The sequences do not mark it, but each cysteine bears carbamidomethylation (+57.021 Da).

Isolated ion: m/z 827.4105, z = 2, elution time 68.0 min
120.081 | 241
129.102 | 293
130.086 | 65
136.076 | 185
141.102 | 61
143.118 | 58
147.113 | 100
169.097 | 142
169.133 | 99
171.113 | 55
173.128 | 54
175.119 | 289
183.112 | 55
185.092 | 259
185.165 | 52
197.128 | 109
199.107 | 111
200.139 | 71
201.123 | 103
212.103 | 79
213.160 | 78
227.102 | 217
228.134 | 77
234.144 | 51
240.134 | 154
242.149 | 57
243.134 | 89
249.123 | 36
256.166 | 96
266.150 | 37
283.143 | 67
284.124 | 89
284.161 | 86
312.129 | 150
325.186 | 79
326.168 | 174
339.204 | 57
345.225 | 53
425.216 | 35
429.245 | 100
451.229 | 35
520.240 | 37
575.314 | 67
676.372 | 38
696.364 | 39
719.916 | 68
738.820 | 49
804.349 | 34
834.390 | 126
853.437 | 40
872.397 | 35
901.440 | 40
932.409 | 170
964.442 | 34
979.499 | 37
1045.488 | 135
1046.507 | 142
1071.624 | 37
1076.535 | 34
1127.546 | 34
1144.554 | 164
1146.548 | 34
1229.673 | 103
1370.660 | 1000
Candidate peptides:
1) (ac)-AAVPEVLQQQEEDR | very high, 99%
Modifications: acetylation on the N-terminus
Error: +3.5 ppm
Intensity explained: 33%
Backbone bonds with an ion: 7 of 13
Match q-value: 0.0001
Ion assignments: y11 = 1370.660 | y1 = 175.119 | b2 = 185.092 | y7 = 932.409 | y9 = 1144.554 | y8 = 1045.488 | a3 = 256.166 | b3 = 284.161 | b3-H2O = 266.150 | y6 = 804.349

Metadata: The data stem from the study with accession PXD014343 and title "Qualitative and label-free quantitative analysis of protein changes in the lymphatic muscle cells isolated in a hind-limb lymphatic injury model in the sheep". The sample is from Ovis aries. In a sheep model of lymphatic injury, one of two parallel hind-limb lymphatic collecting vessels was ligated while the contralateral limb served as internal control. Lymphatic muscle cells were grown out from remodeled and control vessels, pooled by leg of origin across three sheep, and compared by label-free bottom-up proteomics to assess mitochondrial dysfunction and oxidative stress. Sample conditions: material: primary lymphatic muscle cells (cultured); medium: DMEM high glucose with 10% fetal bovine serum; pooling: cells pooled from three sheep by leg of origin. Enzyme used for proteolysis: trypsin. Mass spectrometer: Q Exactive.